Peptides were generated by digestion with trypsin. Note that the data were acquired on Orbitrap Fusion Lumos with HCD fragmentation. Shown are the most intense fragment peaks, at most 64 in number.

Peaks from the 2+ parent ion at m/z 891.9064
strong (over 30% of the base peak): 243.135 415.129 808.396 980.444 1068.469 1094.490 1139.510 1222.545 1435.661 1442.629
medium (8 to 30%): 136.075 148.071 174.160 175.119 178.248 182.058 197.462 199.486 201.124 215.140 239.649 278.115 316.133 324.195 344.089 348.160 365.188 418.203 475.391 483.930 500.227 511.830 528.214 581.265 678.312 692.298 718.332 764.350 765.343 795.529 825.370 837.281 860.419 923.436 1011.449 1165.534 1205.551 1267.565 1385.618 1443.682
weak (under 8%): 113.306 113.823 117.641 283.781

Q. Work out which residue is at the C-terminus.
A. Residue: arginine (R).

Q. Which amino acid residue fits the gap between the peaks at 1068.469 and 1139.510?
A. With a residue mass of 71.037, alanine (A) matches the gap of 71.041.

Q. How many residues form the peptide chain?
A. 16 residues long.

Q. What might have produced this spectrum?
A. TVM[+15.9949]PAQAGWFGC[+57.0215]QSAR
Certainty: confident

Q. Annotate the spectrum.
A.
y1: 175.119
y7: 825.370
y8: 1011.449
y9: 1068.469
y10: 1139.510
y11: 1267.565
y13: 1435.661
y13(2+): 718.332
b2: 201.124
b3: 348.160
internal M[+15.9949]PA: 316.133
Probable co-eluting peptide: ELVGYGANGDNIYQDR, 2+, precursor 892.41. Ions: b2 243.135, y3 418.203, y4 581.265, y6 808.396, y8 980.444, y9 1094.490, y10 1165.534, y11 1222.545, y12 1385.618, y13 1442.629